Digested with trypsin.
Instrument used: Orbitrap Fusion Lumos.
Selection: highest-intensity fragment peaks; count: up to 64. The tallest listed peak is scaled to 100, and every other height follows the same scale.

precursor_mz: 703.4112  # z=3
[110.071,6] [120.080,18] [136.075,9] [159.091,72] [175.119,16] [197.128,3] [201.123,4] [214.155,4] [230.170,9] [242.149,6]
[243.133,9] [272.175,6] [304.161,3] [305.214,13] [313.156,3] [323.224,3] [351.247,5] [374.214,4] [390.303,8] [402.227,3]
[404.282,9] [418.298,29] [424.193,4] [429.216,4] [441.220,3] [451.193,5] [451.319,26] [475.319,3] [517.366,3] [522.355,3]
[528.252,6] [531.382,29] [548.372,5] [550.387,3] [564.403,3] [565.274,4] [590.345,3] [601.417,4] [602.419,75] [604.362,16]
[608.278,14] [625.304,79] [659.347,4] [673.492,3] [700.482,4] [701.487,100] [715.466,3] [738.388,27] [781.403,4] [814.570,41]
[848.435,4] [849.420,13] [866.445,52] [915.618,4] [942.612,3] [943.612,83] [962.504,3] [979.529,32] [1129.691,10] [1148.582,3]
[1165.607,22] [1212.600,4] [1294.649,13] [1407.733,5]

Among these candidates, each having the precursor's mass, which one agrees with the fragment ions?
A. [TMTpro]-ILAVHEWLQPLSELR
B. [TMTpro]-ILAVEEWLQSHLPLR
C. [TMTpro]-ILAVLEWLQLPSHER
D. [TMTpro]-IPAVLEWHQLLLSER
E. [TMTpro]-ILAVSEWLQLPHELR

C fits best. Matched b and y ions by option: 6 for A, 6 for B, 19 for C, 3 for D and 6 for E.

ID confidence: 99%
Peak annotations:
701.487 → b4
943.612 → b6
625.304 → y5
602.419 → b3
159.091 → W immonium
866.445 → y7
814.570 → b5
979.529 → y8
531.382 → b2
418.298 → b1
738.388 → y6
1165.607 → y9
175.119 → y1
608.278 → y5-NH3
849.420 → y7-NH3
1294.649 → y10
305.214 → tag ion
1129.691 → b7
243.133 → internal-LE
390.303 → a1
242.149 → internal-LQ
110.071 → H immonium
528.252 → y4
1407.733 → y11
451.193 → internal-PSHE
429.216 → internal-LEW
848.435 → y7-H2O
214.155 → internal-LQ-CO
424.193 → y3-NH3
915.618 → a6
962.504 → y8-NH3
441.220 → y3
673.492 → a4
1148.582 → y9-NH3
304.161 → y2
313.156 → y5++